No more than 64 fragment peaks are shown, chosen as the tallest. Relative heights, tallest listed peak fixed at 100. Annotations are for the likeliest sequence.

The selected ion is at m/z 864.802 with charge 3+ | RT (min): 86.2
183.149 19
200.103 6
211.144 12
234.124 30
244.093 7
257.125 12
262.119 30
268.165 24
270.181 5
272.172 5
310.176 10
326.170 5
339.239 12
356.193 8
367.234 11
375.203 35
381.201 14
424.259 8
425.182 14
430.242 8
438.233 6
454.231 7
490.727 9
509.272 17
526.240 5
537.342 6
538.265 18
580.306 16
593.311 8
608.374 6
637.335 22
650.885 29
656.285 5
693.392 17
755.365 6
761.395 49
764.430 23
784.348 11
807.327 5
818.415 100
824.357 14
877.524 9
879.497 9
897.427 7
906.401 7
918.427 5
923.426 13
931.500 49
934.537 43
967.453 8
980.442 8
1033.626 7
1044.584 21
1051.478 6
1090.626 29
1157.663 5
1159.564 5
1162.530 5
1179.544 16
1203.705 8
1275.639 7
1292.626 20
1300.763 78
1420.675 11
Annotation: 183.149 [int. IP-CO], 200.103 [int. AQ], 211.144 [int. IP], 234.124 [a2], 257.125 [int. GAQ], 262.119 [b2], 268.165 [int. PLG], 270.181 [int. GIV], 310.176 [y2], 356.193 [int. VGAQ], 367.234 [int. PLGV], 424.259 [int. PLGVG], 425.182 [b3], 438.233 [y3], 509.272 [y4], 537.342 [int. PLGVGI], 580.306 [y5], 650.885 [y13²⁺], 693.392 [y6], 764.430 [y7], 807.327 [b8-NH3], 824.357 [b8], 906.401 [b9-NH3], 923.426 [b9], 934.537 [y9], 980.442 [b10], 1051.478 [b11], 1090.626 [y11], 1179.544 [b12], 1203.705 [y12], 1292.626 [b13], 1300.763 [y13]
Top hit: NFYGGN(+0.98)GIVGAQIPLGVGIALAAQYK
Reliability: high
Modifications: deamidation on N6
Calculated monoisotopic mass: 2591.3748 Da
Intensity explained: 53%
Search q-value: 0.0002
Protein match: Pyruvate dehydrogenase E1 component subunit alpha (PSYICH_LOCUS2013, A0A9P0CGI7)
Protein positions: 158-183
Measured neutral mass: 2591.384 Da

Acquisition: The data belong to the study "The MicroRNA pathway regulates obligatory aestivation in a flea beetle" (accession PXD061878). Sample source (organism): Psylliodes chrysocephalus. Recorded for this sample: material: whole body, adult females (pool of 4). Digestion of the proteins employed trypsin. Setup: Q Exactive, HCD.